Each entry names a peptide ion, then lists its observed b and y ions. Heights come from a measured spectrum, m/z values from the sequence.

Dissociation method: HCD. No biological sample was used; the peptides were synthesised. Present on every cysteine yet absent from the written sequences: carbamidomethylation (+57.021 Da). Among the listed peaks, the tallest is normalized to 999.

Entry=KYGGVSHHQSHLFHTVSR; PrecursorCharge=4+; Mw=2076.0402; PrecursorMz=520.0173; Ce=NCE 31
# Peak m/z,I(rel),label
136.074,361,immonium Y
175.119,278,y1
262.151,55,y2
292.166,55,b2
300.167,333,y5^2
361.219,83,y3
373.701,83,y6^2
430.243,83,y7^2
444.558,55,b12^3
450.234,472,y11^3
462.267,694,y4
498.772,139,y8^2
524.931,167,y13^3
542.288,167,y9^2
557.954,55,y14^3
576.961,167,y15^3
595.968,999,y16^3
599.326,750,y5
606.318,139,y10^2
609.792,278,b11^2
650.322,722,y17^3
666.334,194,b12^2
674.847,361,y11^2
729.368,278,b7
739.868,167,b13^2
743.377,55,y12^2
746.394,416,y6
786.893,250,y13^2
859.478,194,y7
893.448,83,y16^2
1083.569,55,y9
$$$$

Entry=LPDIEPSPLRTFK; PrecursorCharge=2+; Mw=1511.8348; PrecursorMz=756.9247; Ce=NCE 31
# Peak m/z,I(rel),label
147.113,40,y1
211.144,70,b2
294.181,20,y2
326.171,500,b3
395.229,20,y3
439.255,130,b4
473.279,90,y8^2
537.801,20,y9^2
551.330,30,y4
568.298,240,b5
594.343,80,y10^2
610.338,10,b11^2
651.856,50,y11^2
683.872,20,b12^2
700.383,430,y12^2
761.467,80,y6
848.499,50,y7
945.552,999,y8
1074.594,240,y9
1187.678,70,y10
1302.705,110,y11
1399.758,20,y12
$$$$

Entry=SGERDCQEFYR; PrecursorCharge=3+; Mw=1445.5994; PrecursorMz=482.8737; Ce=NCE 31
# Peak m/z,I(rel),label
145.061,260,b2
175.119,390,y1
243.129,10,y3^2
273.119,60,b5^2
338.182,460,y2
353.135,70,b6^2
417.164,20,b7^2
430.204,60,b4
481.685,20,b8^2
485.251,999,y3
545.231,210,b5
587.259,200,y8^2
614.293,789,y4
651.780,440,y9^2
680.291,749,y10^2
705.262,230,b6
742.352,150,y5
833.321,180,b7
902.383,60,y6
962.363,70,b8
1017.409,20,y7
$$$$

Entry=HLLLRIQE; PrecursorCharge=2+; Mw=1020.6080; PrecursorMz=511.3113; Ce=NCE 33
# Peak m/z,I(rel),label
251.150,470,b2
276.119,10,y2
317.213,30,b5^2
364.234,30,b3
437.785,60,b7^2
545.304,50,y4
658.388,200,y5
771.472,999,y6
884.556,669,y7
$$$$

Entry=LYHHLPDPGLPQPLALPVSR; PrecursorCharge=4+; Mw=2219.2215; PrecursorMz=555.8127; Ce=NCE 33
# Peak m/z,I(rel),label
175.119,70,y1
229.640,150,y4^2
262.151,40,y2
286.182,20,y5^2
361.219,60,y3
414.214,50,b3
426.769,140,y8^2
438.722,120,b7^2
456.907,20,b12^3
458.272,999,y4
487.248,20,b8^2
515.759,549,b9^2
551.273,100,b4
571.356,290,y5
572.301,749,b10^2
620.827,110,b11^2
642.393,949,y6
664.357,310,b5
684.857,360,b12^2
733.383,30,b13^2
755.477,160,y7
789.925,20,b14^2
825.444,20,b15^2
852.530,709,y8
876.436,220,b7
1030.510,190,b9
1143.595,400,b10
1368.706,30,b12
$$$$

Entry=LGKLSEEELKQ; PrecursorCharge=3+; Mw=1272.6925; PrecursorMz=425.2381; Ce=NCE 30
# Peak m/z,I(rel),label
147.076,999,y1
171.113,180,b2
275.171,789,y2
299.208,400,b3
388.255,420,y3
412.292,100,b4
500.271,90,b9^2
517.298,320,y4
580.812,859,y10^2
646.341,250,y5
757.409,140,b7
862.415,340,y7
886.452,360,b8
975.499,280,y8
$$$$

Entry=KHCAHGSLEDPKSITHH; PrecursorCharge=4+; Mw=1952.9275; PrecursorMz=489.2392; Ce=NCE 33
# Peak m/z,I(rel),label
156.077,400,y1
266.161,40,b2
293.136,40,y2
317.648,40,b5^2
346.158,20,b6^2
361.701,80,y6^2
389.674,80,b7^2
394.183,50,y3
410.227,999,y7^2
426.192,10,b3
446.216,70,b8^2
497.229,30,b4
507.267,40,y4
510.738,80,b9^2
532.262,20,y9^2
563.599,20,y15^3
568.251,589,b10^2
594.299,350,y5
609.285,60,y16^3
634.288,40,b5
660.831,20,y12^2
722.394,70,y6
778.341,10,b7
819.447,10,y7
$$$$

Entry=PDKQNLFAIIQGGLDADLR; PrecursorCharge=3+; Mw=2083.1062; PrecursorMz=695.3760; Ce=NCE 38
# Peak m/z,I(rel),label
175.119,160,y1
213.087,50,b2
288.203,999,y2
341.182,70,b3
348.687,20,b6^2
403.230,40,y3
457.740,90,b8^2
469.241,50,b4
474.267,290,y4
514.282,20,b9^2
583.283,50,b5
589.294,190,y5
696.367,130,b6
702.378,70,y6
759.400,160,y7
816.421,719,y8
843.436,60,b7
914.473,240,b8
944.480,350,y9
1027.557,140,b9
1057.564,200,y10
1170.648,20,y11
1241.685,20,y12
$$$$

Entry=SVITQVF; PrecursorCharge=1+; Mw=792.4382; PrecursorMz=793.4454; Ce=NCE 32
# Peak m/z,I(rel),label
166.086,318,y1
187.108,999,b2
265.155,182,y2
300.192,863,b3
393.213,76,y3
401.239,560,b4
494.261,197,y4
529.298,227,b5
628.366,257,b6
$$$$